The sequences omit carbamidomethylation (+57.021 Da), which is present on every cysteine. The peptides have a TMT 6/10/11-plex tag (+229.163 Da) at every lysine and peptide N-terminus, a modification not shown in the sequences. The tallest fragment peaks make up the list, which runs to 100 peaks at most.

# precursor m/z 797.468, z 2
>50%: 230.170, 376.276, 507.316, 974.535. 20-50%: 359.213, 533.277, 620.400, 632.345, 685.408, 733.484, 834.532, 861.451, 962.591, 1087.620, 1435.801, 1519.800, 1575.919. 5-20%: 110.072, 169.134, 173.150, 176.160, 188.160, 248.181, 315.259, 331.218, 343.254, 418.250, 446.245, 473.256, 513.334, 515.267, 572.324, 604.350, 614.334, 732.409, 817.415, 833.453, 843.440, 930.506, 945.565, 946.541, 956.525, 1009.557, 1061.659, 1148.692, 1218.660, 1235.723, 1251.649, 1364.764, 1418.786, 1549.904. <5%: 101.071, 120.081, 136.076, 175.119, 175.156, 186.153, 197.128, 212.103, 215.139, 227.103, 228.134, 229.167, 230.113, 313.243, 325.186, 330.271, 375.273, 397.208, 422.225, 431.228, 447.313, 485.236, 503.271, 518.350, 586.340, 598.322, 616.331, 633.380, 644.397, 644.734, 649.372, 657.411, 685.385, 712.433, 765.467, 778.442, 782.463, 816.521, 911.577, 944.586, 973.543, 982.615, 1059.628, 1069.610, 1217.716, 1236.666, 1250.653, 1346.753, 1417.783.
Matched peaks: y1 = 376.276; y2 = 507.316; y3 = 620.400; y4 = 733.484; y5 = 834.532; y6 = 962.591; y7 = 1061.659; y8 = 1148.692; y9 = 1235.723; b1 = 359.213; b2 = 446.245; b3 = 533.277; b4 = 632.345; b6 = 861.451; b7 = 974.535; b8 = 1087.620; b9 = 1218.660; y5-H2O = 816.521; y6-H2O = 944.586; y6-NH3 = 945.565; y9-H2O = 1217.716; b3-H2O = 515.267; b4-H2O = 614.334; b6-H2O = 843.440; b7-H2O = 956.525; b8-H2O = 1069.610; a1 = 331.218; a2 = 418.250; a4 = 604.350; a6 = 833.453; a7 = 946.541; a8 = 1059.628; int(TL-H2O) = 197.128; int(QT-H2O) = 212.103; int(TL) = 215.139; int(VQ) = 228.134; int(QT) = 230.113; imm Q = 101.071; whole tag = 230.170
Top hit: ESSVQTLIMK
Est. probability: 0.99
PTMs: only the fixed ones
Matched intensity: 69%
Bond coverage: 9 of 9
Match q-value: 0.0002
From protein: Ribonuclease Y (rny, P67277)
Location: 129-138
Observed mass: 1592.921 Da
Order not shown by the fragments: none

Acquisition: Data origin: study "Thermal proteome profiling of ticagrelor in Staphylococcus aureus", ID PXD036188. Species sampled: Staphylococcus aureus. Cells or lysate treated with ticagrelor doses, heated across a temperature range; soluble protein collected, processed by modified SP3, trypsin-digested, TMT-labelled, analysed by shotgun LC-MS/MS on a Q Exactive Orbitrap. Experimental condition: tmt mix: ticagrelor doses and temperatures (2D thermal proteome profiling). Proteins were cut into peptides with trypsin. What were the spectra measured on? Q Exactive.